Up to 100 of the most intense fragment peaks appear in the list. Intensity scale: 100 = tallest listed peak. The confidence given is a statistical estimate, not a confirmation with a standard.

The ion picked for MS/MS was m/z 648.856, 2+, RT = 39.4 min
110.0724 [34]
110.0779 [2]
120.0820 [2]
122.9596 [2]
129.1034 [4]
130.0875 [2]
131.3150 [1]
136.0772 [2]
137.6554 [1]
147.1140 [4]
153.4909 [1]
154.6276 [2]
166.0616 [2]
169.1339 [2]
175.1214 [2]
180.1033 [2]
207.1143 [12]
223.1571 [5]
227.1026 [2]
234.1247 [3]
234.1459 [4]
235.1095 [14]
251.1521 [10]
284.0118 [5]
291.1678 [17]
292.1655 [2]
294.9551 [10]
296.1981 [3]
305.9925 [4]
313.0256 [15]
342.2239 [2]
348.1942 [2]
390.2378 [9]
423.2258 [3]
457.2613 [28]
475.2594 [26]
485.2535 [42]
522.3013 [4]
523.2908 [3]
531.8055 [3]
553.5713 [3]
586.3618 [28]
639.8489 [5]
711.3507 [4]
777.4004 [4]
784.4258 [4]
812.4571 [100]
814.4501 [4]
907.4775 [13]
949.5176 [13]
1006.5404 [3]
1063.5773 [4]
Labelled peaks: 110.07 is immonium H; 120.08 is immonium F; 129.10 is y1-H2O; 130.09 is y1-NH3; 147.11 is y1; 207.11 is a2; 223.16 is internal LH-CO; 227.10 is internal PE; 234.15 is y2; 235.11 is b2; 251.15 is internal LH; 291.17 is y3; 296.20 is internal PVV; 348.19 is b3; 390.24 is y4; 423.23 is internal PEPV; 457.26 is a4; 475.26 is y9^2; 485.25 is b4; 523.29 is y10-NH3^2; 531.81 is y10^2; 586.36 is y6; 639.85 is p-H2O^2; 711.35 is b6; 812.46 is y8; 907.48 is b8; 949.52 is y9; 1006.54 is b9
Leading candidate: SFLHPEPVVGSK
Certainty: 99%
Monoisotopic mass: 1295.6874 Da
Bonds covered: 8 of 11
From protein: Bombesin receptor-activated protein C6orf89 (C6orf89, Q6UWU4)
Taxon: Homo sapiens
Stretches of unproven order: S1-F2, P5-E6, P7-V8

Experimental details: The sample was taken from Homo sapiens. Fragmentation = HCD.